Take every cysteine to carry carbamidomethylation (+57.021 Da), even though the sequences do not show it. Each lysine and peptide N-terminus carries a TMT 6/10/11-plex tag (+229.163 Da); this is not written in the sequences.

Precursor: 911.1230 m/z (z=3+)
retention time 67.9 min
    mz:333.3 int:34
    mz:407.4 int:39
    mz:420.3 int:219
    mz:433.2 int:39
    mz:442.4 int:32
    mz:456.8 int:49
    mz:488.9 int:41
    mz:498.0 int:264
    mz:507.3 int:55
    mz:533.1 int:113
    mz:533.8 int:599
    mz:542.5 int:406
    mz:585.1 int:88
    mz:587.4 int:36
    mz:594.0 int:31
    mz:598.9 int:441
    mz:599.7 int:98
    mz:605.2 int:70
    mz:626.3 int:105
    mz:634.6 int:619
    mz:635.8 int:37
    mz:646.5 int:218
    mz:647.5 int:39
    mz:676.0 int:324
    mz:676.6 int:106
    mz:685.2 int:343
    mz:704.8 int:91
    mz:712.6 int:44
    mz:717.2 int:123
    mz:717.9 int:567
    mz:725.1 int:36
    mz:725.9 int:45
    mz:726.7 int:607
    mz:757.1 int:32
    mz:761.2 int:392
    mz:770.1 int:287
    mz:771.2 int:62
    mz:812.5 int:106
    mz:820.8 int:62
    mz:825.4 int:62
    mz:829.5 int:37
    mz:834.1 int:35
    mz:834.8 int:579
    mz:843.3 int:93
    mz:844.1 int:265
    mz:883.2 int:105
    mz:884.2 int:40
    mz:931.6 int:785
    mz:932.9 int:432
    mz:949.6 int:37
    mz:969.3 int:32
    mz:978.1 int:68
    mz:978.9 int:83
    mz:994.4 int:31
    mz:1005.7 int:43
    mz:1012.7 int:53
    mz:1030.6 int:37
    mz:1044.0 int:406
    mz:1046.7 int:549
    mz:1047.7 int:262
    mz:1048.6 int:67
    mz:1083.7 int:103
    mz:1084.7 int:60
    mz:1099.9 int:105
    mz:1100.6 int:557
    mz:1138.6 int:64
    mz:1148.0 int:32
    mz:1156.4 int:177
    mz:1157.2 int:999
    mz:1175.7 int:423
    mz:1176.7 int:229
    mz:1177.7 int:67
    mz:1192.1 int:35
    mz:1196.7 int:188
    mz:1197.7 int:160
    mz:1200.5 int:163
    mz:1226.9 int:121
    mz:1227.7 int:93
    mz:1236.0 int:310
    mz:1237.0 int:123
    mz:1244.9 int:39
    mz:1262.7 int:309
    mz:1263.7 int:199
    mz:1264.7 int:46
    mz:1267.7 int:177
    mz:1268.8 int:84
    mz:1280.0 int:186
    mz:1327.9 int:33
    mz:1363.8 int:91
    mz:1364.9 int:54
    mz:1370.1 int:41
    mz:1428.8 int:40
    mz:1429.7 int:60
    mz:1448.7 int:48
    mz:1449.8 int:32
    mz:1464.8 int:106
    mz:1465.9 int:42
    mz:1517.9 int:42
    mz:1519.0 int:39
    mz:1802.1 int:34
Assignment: GHSDWVTALATTSEDPGMIISASR
Certainty: secure, 99%
Not ruled out: nothing close
Modifications: only the fixed ones
Precursor mass error: -0.5 ppm
Explained intensity: 54%
Order not fixed by the main ion series: G1-D4, V6-T7, S23-R24
Matched peaks: [(333.3, "y3 +ASR"), (420.3, "y4 +S"), (646.5, "y6 +II"), (931.6, "y9 +PGM"), (1046.7, "y10 +D"), (1175.7, "y11 +E"), (1262.7, "y12 +S"), (1363.8, "y13 +T"), (1464.8, "y14 +T"), (626.3, "b4"), (812.5, "b5 +W"), (1012.7, "b7 +VT"), (1083.7, "b8 +A"), (542.5, "b8 2+"), (1196.7, "b9 +L"), (598.9, "b9 2+"), (1267.7, "b10 +A"), (634.6, "b10 2+"), (685.2, "b11 2+ +T"), (843.3, "b14 2+ +TSE"), (949.6, "b16 2+ +DP"), (978.1, "b17 2+ +G"), (1099.9, "b19 2+ +MI"), (1200.5, "b21 2+ +IS"), (1236.0, "b22 2+ +A"), (498.0, "b7-H2O 2+"), (726.7, "b12-H2O 2+"), (770.1, "b13-H2O 2+"), (1226.9, "b22-H2O 2+"), (834.8, "y8 or b14-H2O 2+"), (647.5, "y6 isotope"), (1047.7, "y10 isotope"), (1084.7, "b8 isotope"), (1176.7, "y11 isotope"), (1197.7, "b9 isotope"), (1263.7, "y12 isotope"), (1268.8, "b10 isotope"), (1364.9, "y13 isotope"), (1465.9, "y14 isotope")]

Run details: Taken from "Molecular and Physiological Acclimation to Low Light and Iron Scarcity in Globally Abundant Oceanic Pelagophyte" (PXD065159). The sample originates from Pelagomonas calceolata. The sample: strain: CCMP1756; material: cells; medium: Aquil synthetic seawater; mixed conditions: iron replete, deplete and resupply at high and low light, day and night, plus pooled reference; fraction: 10. The digest was prepared with trypsin. The instrument in this experiment was LTQ Orbitrap Velos; ions were fragmented by CID. Fragments were measured at unit resolution, so match them within 0.5 m/z.